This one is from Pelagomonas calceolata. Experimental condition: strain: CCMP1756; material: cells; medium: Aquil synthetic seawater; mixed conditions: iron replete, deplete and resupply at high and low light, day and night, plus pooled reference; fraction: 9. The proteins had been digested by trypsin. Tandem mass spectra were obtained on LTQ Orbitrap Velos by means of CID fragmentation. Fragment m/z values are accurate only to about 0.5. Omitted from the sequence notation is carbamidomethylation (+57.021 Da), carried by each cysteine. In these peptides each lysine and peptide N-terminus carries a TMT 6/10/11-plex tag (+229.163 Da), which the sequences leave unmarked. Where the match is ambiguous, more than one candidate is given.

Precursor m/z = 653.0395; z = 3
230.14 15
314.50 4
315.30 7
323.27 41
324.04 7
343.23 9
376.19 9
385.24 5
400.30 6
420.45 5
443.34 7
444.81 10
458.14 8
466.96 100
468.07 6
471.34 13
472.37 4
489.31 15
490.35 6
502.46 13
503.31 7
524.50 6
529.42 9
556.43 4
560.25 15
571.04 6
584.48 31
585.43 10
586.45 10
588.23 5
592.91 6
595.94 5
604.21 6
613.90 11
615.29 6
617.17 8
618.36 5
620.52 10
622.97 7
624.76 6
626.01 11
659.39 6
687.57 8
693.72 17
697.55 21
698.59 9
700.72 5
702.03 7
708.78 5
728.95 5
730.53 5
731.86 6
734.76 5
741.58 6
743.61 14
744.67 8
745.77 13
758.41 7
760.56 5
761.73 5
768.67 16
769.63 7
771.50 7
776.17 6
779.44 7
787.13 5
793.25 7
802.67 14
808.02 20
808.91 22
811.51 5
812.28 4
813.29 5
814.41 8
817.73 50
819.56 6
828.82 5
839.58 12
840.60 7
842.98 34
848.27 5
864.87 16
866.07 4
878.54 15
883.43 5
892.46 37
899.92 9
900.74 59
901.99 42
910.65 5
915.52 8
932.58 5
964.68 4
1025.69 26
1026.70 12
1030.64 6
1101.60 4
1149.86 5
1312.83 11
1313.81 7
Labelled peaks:
| m/z | ion |
|---|---|
| 315.30 | a1+ |
| 323.27 | y6++ |
| 343.23 | b1+ |
| 385.24 | y4-NH3+ |
| 400.30 | b2+ |
| 443.34 | a3+ |
| 466.96 | y9++ |
| 471.34 | b3+ |
| 489.31 | y5+ |
| 490.35 | y5+ iso1 |
| 524.50 | y10++ |
| 560.25 | y11++ |
| 584.48 | b4+ |
| 585.43 | b4+ iso1 |
| 586.45 | y12-H2O++ |
| 687.57 | y14++ |
| 697.55 | b5+ |
| 698.59 | b5+ iso1 |
| 760.56 | y7+ |
| 768.67 | b6+ |
| 769.63 | b6+ iso1 |
| 779.44 | y16++ |
| 808.02 | y17++ |
| 814.41 | y8-NH3+ |
| 839.58 | b7+ |
| 840.60 | b7+ iso1 |
| 892.46 | b17++ |
| 910.65 | b8+ |
| 915.52 | y9-NH3+ |
| 932.58 | y9+ |
| 1025.69 | b9+ |
| 1026.70 | b9+ iso1 |
| 1101.60 | y11-NH3+ |
| 1312.83 | b12+ |
| 1313.81 | b12+ iso1 |
Assignment: LGALLAAADTADRSGAVR - 0.99
Precursor mass error: +0.6 ppm; Intensity explained: 44%; Protein: Vesicle transport v-SNARE N-terminal domain-containing protein (PECAL_6P08990, A0A8J2X3Q6); Position in protein: 20-37; Organism: Pelagomonas calceolata; Neutral mass: 1956.097 Da; Order not fixed by the main ion series: T10-A11, S14-V17